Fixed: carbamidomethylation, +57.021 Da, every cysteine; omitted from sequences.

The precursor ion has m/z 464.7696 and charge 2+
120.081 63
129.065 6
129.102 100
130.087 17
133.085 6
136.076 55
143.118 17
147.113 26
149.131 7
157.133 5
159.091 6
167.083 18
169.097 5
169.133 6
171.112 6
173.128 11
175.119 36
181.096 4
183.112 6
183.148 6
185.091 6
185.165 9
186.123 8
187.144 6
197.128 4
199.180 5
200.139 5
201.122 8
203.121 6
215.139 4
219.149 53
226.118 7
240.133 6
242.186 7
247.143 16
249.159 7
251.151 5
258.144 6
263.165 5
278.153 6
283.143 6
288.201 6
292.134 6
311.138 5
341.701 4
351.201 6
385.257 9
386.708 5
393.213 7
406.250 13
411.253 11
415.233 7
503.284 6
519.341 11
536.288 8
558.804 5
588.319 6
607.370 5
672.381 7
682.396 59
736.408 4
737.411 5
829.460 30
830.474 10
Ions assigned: y1+ 147.113; y2+ 278.153; y3+ 406.250; y5+ 682.396; y5++ 341.701; y6+ 829.460; y6++ 415.233; b2+ 247.143; y1-H2O+ 129.102; y1-NH3+ 130.087; a2+ 219.149; internal LK 242.186; internal FY-CO 283.143; internal FY 311.138; internal YLKM 536.288; immonium F 120.081; immonium Y 136.076
First choice: VFYLKMK
P(correct): 99%
Modified residues: none
Molecular formula: C46H73N9O9S
Calculated mass: 927.5252 Da
Precursor mass error: -0.6 ppm
Share of listed intensity explained: 57%
Bond coverage: 5 of 6
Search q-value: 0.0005

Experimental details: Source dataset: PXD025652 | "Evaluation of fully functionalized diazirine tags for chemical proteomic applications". Sample organism: Homo sapiens. The proteins underwent trypsin digestion. These are HCD spectra acquired on Orbitrap Fusion Lumos.